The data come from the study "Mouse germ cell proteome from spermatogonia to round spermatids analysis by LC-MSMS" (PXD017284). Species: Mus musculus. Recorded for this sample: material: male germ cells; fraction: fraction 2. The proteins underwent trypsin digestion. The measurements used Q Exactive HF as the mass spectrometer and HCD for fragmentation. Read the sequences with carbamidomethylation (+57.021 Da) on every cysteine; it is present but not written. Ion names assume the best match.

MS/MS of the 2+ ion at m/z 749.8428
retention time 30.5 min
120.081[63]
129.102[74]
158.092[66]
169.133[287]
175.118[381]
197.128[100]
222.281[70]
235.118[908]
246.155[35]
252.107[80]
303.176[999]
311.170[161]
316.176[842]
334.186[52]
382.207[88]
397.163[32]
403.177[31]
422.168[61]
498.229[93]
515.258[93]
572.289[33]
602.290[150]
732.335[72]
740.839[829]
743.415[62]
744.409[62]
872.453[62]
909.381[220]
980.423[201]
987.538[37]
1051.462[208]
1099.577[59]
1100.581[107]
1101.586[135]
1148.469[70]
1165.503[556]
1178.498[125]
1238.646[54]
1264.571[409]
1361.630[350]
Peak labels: 303.176 y3; 235.118 b2; 316.176 b3-H2O; 740.839 p-H2O 2+; 1165.503 y11; 1264.571 y12; 175.118 y1; 1361.630 y13; 169.133 int PV-CO; 909.381 y8; 1051.462 y10; 980.423 y9; 311.170 int PVN; 602.290 y6; 1178.498 b11-H2O; 197.128 int PV; 498.229 y5-NH3; 515.258 y5; 382.207 int PVNA; 1148.469 y11-NH3; 158.092 y1-NH3; 120.081 immonium F; 334.186 b3; 246.155 y2; 572.289 b6-H2O
Best candidate: HPVNAACFSPDGAR (prob. 0.99)
Modifications: only the fixed ones
Elemental formula: C63H95N21O20S
Monoisotopic mass: 1497.6783 Da
Backbone bonds with an ion: 11 of 13
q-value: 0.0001
Residues whose order the peaks leave open: C7-F8, P10-D11